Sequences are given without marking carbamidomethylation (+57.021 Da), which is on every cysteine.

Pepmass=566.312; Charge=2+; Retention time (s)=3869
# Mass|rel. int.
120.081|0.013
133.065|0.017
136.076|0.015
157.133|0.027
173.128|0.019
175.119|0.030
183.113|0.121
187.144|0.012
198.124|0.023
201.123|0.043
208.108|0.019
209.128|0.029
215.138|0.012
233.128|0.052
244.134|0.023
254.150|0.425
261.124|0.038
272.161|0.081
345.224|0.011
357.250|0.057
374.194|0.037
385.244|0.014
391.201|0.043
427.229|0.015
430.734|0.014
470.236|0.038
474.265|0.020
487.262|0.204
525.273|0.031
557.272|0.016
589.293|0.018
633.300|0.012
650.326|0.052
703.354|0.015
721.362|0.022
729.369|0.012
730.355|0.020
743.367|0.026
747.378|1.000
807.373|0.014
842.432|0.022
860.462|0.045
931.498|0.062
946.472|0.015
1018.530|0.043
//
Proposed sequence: LSALPYPGTGR (0.99)
Mods: none
Chemical formula: C51H82N14O15
Calculated monoisotopic mass: 1130.6084 Da
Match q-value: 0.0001
Measured neutral mass: 1130.609 Da
Fragment matches: Imm-Y 136.076 | a2 173.128 | y1 175.119 | b2-18 183.113 | b2 201.123 | PY-28 internal 233.128 | y5^2+ 244.134 | b3-18 254.150 | PY internal 261.124 | b3 272.161 | a4 357.250 | y7^2+ 374.194 | b4 385.244 | y8^2+ 430.734 | y5-17 470.236 | y5 487.262 | y6-17 633.300 | y6 650.326 | y7-18 729.369 | y7-17 730.355 | y7 747.378 | y8 860.462 | y9 931.498 | y10 1018.530

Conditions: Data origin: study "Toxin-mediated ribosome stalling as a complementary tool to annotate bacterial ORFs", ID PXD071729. The sample comes from Mycobacterium tuberculosis H37Rv. Digested with trypsin. The instrument used was Orbitrap Eclipse.